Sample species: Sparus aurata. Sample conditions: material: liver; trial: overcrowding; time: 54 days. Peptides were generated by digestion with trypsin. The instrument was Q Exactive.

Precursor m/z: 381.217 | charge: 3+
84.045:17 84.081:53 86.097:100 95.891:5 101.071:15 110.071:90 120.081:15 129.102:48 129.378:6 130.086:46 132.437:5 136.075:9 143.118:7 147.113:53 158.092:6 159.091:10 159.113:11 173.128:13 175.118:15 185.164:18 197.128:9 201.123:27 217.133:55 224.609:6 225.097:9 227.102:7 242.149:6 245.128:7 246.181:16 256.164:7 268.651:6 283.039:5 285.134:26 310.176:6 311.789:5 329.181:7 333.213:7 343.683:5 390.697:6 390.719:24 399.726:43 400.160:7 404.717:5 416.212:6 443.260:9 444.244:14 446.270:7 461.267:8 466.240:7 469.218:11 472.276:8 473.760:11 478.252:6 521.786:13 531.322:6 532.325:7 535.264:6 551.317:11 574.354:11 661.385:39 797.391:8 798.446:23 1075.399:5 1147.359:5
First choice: VPFHSLQSVK
Chance of being right: 99%
Formula: C53H84N14O14
Calculated monoisotopic mass: 1140.6291 Da
Share of listed intensity explained: 78%
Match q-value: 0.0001
Protein match: Carboxypeptidase A1 (CPA1, A0A671V027)
Order not shown by the fragments: none
Peak identities: imm Q-NH3 (84.045) | imm K-NH3 (84.081) | imm L/I (86.097) | imm Q (101.071) | imm H (110.071) | imm F (120.081) | y1-H2O (129.102) | y1-NH3 (130.086) | y1 (147.113) | internal SL-CO (173.128) | b2 (197.128) | internal SL (201.123) | internal PF-CO (217.133) | internal HS (225.097) | internal LQ (242.149) | internal PF (245.128) | y2 (246.181) | internal FH (285.134) | internal SLQ (329.181) | y3 (333.213) | y7-H2O 2+ (390.719) | y7 2+ (399.726) | internal SLQS (416.212) | y4-H2O (443.260) | y4-NH3 (444.244) | y4 (461.267) | internal HSLQ (466.240) | internal PFHS (469.218) | y9 2+ (521.786) | y5 (574.354) | y6 (661.385) | y7 (798.446)